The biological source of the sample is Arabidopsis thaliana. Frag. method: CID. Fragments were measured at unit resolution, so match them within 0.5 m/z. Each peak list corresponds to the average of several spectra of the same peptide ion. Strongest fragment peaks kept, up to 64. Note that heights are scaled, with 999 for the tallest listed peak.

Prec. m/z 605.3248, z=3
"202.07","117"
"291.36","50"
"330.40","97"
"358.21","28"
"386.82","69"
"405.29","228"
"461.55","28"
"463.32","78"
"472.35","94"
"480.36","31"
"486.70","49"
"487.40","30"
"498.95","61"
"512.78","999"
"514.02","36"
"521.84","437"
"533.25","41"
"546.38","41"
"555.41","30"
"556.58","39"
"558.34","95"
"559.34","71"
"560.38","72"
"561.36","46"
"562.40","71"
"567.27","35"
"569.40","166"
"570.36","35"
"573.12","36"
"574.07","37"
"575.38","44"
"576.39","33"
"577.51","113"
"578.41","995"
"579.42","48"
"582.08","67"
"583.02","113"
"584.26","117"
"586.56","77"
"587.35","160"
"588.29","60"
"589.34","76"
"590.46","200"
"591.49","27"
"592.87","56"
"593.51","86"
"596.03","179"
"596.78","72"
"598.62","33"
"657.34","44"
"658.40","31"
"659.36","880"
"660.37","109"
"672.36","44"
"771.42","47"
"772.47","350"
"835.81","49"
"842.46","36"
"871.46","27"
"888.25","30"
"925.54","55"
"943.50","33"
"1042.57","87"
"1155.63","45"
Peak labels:
562.40,y4
659.36,y5 +P
330.40,y5^2
772.47,y6 +I
871.46,y7 +V
486.70,y8^2 +T
672.36,b5
771.42,b6 +V
842.46,b7 +A
943.50,b8 +T
472.35,b8^2
1042.57,b9 +V
521.84,b9^2
1155.63,b10 +I
578.41,b10^2
925.54,b8-18
512.78,b9-18^2
569.40,b10-18^2
660.37,y5 13C
Matches:
#1 [+144.1021]-VTPDDVATVIPNC[+57.0215]LR (prob. 99%)
PTMs: an iTRAQ 4-plex tag on the N-terminus and carbamidomethylation on C13
Chemical formula: C75[13C]3H132N21[15N]O25S
Matched intensity: 60%
Residues whose order the peaks leave open: V1-D5, N12-R15